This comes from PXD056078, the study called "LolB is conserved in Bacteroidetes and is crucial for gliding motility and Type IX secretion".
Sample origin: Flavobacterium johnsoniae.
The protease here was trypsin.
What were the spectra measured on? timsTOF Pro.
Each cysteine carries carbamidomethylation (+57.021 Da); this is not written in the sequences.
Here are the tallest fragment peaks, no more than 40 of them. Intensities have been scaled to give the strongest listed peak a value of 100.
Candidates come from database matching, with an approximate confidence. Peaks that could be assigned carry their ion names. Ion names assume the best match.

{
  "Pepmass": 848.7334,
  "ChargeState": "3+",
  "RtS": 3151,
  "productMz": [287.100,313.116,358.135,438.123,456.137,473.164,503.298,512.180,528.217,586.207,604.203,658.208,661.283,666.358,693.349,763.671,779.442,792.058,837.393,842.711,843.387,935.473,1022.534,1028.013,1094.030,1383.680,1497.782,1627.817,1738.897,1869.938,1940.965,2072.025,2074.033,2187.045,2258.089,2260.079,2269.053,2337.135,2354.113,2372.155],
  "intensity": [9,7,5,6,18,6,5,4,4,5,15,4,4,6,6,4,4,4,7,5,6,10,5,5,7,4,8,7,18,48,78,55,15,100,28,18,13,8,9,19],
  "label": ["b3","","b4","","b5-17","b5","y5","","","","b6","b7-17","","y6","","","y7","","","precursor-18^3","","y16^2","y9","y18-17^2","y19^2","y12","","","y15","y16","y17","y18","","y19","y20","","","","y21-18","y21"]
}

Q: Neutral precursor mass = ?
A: Using (m/z − 1.00728) × 3, the mass is 2543.178 Da.

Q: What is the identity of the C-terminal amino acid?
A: K (lysine).

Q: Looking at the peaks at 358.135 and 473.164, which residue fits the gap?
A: Taking the difference yields 115.029, in agreement with aspartate (D), residue mass 115.027.

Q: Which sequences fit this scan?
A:
1) GDNADMAMIELVDFNELYNGGKK (prob. 99%)

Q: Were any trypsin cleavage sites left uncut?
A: The chain stayed uncut after K22, which makes 1.

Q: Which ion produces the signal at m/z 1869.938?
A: What appears at m/z 1869.938 is y16, namely the last 16 residues (MIELVDFNELYNGGKK), charge 1+.

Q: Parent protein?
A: Large ribosomal subunit protein bL17 (rplQ, A5FN14), residues 105 to 127.

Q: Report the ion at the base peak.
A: mz=2187.045; ion=y19; description=the last 19 residues (DMAMIELVDFNELYNGGKK), charge 1+